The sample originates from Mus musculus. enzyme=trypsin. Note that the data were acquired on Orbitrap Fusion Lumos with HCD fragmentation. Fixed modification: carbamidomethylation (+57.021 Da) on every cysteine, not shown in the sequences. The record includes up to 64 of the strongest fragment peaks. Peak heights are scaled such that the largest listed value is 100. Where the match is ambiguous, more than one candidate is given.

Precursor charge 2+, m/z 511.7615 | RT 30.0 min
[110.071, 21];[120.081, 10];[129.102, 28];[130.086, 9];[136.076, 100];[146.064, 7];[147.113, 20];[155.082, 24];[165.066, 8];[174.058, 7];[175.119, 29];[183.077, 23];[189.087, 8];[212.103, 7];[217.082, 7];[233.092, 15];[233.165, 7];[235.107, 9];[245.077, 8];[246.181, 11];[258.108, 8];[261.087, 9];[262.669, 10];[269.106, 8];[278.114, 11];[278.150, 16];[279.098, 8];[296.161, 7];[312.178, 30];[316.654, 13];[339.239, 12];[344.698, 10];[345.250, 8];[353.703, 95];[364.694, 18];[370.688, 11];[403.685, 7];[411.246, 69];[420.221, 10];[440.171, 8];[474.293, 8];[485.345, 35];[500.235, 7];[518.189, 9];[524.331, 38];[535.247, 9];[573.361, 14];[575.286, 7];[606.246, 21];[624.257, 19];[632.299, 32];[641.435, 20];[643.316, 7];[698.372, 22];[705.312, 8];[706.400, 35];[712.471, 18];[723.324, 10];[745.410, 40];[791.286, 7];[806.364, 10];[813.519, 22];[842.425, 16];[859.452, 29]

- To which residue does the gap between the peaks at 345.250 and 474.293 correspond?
  The distance between the peaks is 129.043, which fits the residue mass of glutamate (E), 129.043.

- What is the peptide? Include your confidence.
  YNGDVEVVK (confidence 0.99)

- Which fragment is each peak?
  136.08 -> immonium Y, 745.41 -> y7, 859.45 -> y8, 129.10 -> y1-H2O, 147.11 -> y1, 364.69 -> y7-NH3²⁺, 842.43 -> y8-NH3, 573.36 -> y5, 246.18 -> y2, 278.11 -> b2, 344.70 -> y6²⁺, 130.09 -> y1-NH3, 261.09 -> b2-NH3, 345.25 -> y3, 474.29 -> y4
Further peaks fit a co-eluting peptide: MHGGGPSVTAGVPLKK/3 at m/z 512.62, with 269.11 -> b2, 440.17 -> b5, 485.35 -> y4, 624.26 -> b7, 641.44 -> y6, 712.47 -> y7, 723.32 -> b8, 813.52 -> y8